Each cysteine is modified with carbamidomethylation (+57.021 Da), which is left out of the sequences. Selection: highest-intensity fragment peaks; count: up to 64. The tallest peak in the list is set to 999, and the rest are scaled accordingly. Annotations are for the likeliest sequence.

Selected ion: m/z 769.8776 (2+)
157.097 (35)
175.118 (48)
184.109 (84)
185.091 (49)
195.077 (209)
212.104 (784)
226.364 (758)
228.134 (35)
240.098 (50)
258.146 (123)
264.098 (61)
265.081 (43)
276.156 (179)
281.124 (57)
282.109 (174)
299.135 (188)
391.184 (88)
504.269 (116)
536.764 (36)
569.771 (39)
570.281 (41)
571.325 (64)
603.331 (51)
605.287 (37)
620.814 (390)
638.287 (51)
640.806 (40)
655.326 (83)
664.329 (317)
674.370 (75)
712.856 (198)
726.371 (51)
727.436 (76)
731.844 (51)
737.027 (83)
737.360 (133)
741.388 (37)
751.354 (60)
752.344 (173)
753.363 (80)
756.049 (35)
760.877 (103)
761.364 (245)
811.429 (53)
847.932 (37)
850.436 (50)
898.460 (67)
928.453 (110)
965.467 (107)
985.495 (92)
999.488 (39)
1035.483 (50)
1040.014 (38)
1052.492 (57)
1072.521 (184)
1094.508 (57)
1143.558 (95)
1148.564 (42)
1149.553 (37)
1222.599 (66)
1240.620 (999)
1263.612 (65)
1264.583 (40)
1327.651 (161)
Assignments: y2 at 276.16; y3 at 391.18; y4 at 504.27; y5 at 603.33; y6 at 674.37; y7 at 811.43; y8 at 898.46; y9 at 985.50; y10 at 1072.52; y10²⁺ at 536.76; y11 at 1143.56; y12 at 1240.62; y12²⁺ at 620.81; y13 at 1327.65; y13²⁺ at 664.33; y14²⁺ at 712.86; b2 at 212.10; b3 at 299.14; b11 at 1035.48; b12 at 1148.56; b13 at 1263.61; y2-H2O at 258.15; y12-H2O at 1222.60; y13-H2O²⁺ at 655.33; b2-NH3 at 195.08; b3-H2O at 281.12; b3-NH3 at 282.11; a2 at 184.11; p-H2O²⁺ at 760.88; p-NH3²⁺ at 761.36; internal PS-CO at 157.10; internal PS at 185.09
Suggested sequence: NPSPASSSHAVLDEK
How sure: 99%
Modified residues: none; Precursor error: +2.2 ppm; Share of listed intensity explained: 68%; Bond coverage: 13 of 14; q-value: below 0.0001; Protein match: Zinc finger and BTB domain-containing protein 21 (ZBTB21, Q9ULJ3); Position in protein: 603-617; Species: Homo sapiens; Precursor neutral mass: 1537.741 Da; Order not shown by the fragments: E14-K15

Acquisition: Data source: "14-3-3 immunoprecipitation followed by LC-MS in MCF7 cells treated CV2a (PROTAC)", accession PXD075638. Sample organism: Homo sapiens. The sample: strain: MCF7; material: cells; extract: pan-14-3-3 immunoprecipitation. Proteins were subjected to digestion with trypsin. MS2 spectra: HCD, acquired on Orbitrap Exploris 480.